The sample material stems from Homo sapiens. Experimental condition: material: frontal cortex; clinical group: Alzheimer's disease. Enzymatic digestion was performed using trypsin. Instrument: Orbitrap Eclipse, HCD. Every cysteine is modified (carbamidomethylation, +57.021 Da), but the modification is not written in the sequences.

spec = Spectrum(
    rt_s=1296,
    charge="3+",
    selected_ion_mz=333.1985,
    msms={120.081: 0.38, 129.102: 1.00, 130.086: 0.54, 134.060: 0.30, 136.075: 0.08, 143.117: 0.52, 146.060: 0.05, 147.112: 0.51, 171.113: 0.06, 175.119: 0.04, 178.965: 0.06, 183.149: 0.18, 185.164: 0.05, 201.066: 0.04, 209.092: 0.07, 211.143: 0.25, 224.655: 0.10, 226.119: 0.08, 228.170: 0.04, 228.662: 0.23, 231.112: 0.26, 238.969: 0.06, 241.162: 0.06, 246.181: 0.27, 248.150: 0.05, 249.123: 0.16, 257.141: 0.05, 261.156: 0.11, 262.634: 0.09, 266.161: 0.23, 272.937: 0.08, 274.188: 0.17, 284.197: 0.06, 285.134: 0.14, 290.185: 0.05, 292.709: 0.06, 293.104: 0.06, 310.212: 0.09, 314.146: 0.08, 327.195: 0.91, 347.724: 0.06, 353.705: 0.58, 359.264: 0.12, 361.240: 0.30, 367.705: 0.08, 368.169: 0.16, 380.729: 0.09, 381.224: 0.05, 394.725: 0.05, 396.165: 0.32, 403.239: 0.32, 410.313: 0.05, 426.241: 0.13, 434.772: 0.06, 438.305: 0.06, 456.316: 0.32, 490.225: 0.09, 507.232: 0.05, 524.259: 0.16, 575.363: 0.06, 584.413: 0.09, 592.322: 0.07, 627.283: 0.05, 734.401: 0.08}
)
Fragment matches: 120.081 (imm(F)); 129.102 (y1-H2O); 130.086 (y1-NH3); 147.112 (y1); 183.149 (int PL-CO); 211.143 (int PL); 228.170 (y2-H2O); 228.662 (y4++); 241.162 (y6+++); 246.181 (y2); 249.123 (a2); 257.141 (int FH-CO); 262.634 (b4-H2O++); 266.161 (int HK); 284.197 (y5-NH3++); 285.134 (int FH); 290.185 (y7+++); 292.709 (y5++); 310.212 (int PLV); 327.195 (parent-H2O+++); 359.264 (y3); 361.240 (y6++); 367.705 (b6-H2O++); 396.165 (b3-H2O); 426.241 (b7++); 434.772 (y7++); 438.305 (y4-H2O); 456.316 (y4); 524.259 (b4-H2O); 584.413 (y5); 734.401 (b6-H2O)
Interpretation: EFHKPLVK - 99%
Calculated mass: 996.5757 Da
Explained intensity: 64%
Cleavages seen: 7 of 7
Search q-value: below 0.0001
Measured neutral mass: 996.574 Da
Order not shown by the fragments: none